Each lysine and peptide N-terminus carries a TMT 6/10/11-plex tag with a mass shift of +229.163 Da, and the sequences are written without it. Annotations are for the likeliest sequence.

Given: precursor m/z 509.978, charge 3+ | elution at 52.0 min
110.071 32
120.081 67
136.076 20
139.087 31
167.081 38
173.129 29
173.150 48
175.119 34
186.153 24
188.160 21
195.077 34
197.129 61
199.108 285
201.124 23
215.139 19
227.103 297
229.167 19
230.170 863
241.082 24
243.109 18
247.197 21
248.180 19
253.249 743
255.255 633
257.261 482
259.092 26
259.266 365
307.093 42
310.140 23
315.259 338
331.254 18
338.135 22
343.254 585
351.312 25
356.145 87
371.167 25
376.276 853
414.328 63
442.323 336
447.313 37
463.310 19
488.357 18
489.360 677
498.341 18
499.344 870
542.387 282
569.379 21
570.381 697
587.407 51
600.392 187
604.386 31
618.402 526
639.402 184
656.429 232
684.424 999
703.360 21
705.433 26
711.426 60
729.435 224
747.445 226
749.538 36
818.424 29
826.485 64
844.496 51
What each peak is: 376.276 y1, 489.360 y2, 618.402 y3, 747.445 y4, 844.496 y5, 343.254 b1, 442.323 b2, 499.344 b3, 570.381 b4, 684.424 b5, 600.392 y3-H2O, 729.435 y4-H2O, 826.485 y5-H2O, 315.259 a1, 414.328 a2, 542.387 a4, 656.429 a5, 199.108 int. PE-CO, 227.103 int. PE, 241.082 int. EE-H2O, 243.109 int. GAN, 259.092 int. EE, 338.135 int. PEE-H2O, 356.145 int. PEE, 230.170 tag ion
What it could be: {"IVGANPEELK": 0.99}
Modified residues: only the fixed ones; Formula: C63[13C]8H120N14[15N]2O20; Monoisotopic mass: 1526.9074 Da; Explained intensity: 72%; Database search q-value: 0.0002; Taxon: Pisum sativum; Precursor neutral mass: 1526.912 Da; Order taken from the database: none

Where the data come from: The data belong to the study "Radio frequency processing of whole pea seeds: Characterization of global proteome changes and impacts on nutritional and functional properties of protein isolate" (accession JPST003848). Sample species: Lathyrus oleraceus subsp. oleraceus. The digesting enzyme was trypsin. Analysis was carried out on Q Exactive.